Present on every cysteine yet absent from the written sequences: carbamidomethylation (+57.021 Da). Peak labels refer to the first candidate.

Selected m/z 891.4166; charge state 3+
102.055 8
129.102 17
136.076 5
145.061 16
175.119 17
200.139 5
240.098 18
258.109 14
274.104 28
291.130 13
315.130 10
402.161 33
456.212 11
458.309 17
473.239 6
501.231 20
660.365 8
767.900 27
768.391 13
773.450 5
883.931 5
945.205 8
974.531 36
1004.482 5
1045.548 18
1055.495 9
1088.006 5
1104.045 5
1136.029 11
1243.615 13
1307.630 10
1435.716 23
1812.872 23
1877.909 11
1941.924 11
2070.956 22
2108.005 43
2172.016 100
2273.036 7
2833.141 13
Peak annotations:
ion	m/z
imm(E)	102.055
imm(Y)	136.076
b2	145.061
y1	175.119
int EQ-18	240.098
int EQ	258.109
b3	274.104
int GEQ	315.130
b4	402.161
y4	458.309
b5	501.231
y6	660.365
y15(2+)	767.900
y7	773.450
y10	974.531
y11	1045.548
y21-64(2+)	1104.045
y21(2+)	1136.029
y13	1307.630
y14	1435.716
y17	1812.872
y18	1941.924
y19	2070.956
y20-64	2108.005
y20	2172.016
Rank 1: SGEQVTEEYDVKDM[Oxidation]AGGSLSDVAIR (very high)
PTMs: oxidation on M14
Chemical formula: C110H178N30O45S
Theoretical neutral mass: 2671.2283 Da
Error: -0.1 ppm
Intensity explained: 79%
Backbone bonds with an ion: 16 of 24
Protein's organism: Trypanosoma brucei
Observed mass: 2671.228 Da
Residues whose order the peaks leave open: S1-G2, Y9-D10, D13-M14, G16-S18, S20-D21, V22-I24

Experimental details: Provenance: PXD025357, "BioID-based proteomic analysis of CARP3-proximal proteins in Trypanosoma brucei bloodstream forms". Species: Trypanosoma brucei. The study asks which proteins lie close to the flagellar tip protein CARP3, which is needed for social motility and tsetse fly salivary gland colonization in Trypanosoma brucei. Conditions of this sample: material: cells; time: bloodstream form. The protease here was trypsin. The mass spectrometer used for acquisition was Q Exactive. Where isotope peaks gave a fragment's charge, it was converted to its singly charged m/z.